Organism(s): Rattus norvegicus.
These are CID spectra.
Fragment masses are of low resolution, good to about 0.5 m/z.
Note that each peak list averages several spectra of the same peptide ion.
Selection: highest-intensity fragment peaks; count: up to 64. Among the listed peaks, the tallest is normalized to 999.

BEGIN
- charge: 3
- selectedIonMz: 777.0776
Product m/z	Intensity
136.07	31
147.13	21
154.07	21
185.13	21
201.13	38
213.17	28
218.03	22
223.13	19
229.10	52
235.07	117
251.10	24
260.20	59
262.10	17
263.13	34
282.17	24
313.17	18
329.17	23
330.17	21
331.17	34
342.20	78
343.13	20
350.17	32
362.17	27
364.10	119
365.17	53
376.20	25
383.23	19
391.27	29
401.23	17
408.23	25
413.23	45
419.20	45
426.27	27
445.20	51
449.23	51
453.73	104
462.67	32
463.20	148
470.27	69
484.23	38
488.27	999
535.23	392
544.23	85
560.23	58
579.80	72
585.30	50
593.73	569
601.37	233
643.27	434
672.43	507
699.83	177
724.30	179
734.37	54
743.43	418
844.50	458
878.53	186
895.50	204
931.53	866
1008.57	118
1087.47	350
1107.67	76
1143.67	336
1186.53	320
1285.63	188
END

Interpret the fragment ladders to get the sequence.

Given a precursor m/z of 777.0776 and a charge of 3+, the neutral mass equals 2328.211 Da.

y series, C-terminal residue first, counted from water plus a proton (19.018):
y1 147.13: +128.11 = K/Q
y2 260.20: +113.07 = L/I
y3 391.27: +131.07 = M
y4 488.27: +97.00 = P
y5 601.37: +113.10 = L/I
y6 672.43: +71.06 = A
y7 743.43: +71.00 = A
y8 844.50: +101.07 = T
y9 931.53: +87.03 = S
y11 1143.67: +212.14 = maybe D + P, or L/I + V; order not shown
Last y ion to MH+: 1185.55 = an unassigned stretch

b series from the N-terminal end, starting value H+ (1.007):
b(n) 235.07: +234.06 = an unassigned stretch
b(n) 364.10: +129.03 = E
b(n) 463.20: +99.10 = V
b(n) 724.30: +261.10 = maybe F + N, or M(+15.99) + N; order not shown
b(n) 1087.47: +363.17 = an unassigned stretch
b(n) 1186.53: +99.06 = V
b(n) 1285.63: +99.10 = V

The complement of y 931.53 lies 113.07 from b 1285.63: L/I

Putting the steps together: [gap 234.06]EV[gap 261.10][gap 363.17]VVLSTAALPML(K/Q). This is not a full sequence. Leu and Ile weigh the same, so both are written L.

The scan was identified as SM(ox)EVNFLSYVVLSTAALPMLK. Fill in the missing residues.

234.06 = SM(ox) (calculated 234.067)
261.10 = NF (calculated 261.111)
363.17 = LSY (calculated 363.179)
The whole peptide comes to 2328.211 Da, against 2328.211 measured.

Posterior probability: 99%
Peak annotations:
y4 488.27
y9 931.53
b10^2+ 593.73
y6 672.43
y8 844.50
b11^2+ 643.27
y7 743.43
b9 1087.47
y11 1143.67
b10 1186.53
y5 601.37
b11 1285.63
b6 724.30
b12^2+ 699.83
b4 463.20
b3 364.10
b2 235.07
b9^2+ 544.23
y4-H2O 470.27
y2 260.20
b5-NH3 560.23
b13-H2O^2+ 734.37
b4-H2O 445.20
immonium Y 136.07
y3 391.27
y1 147.13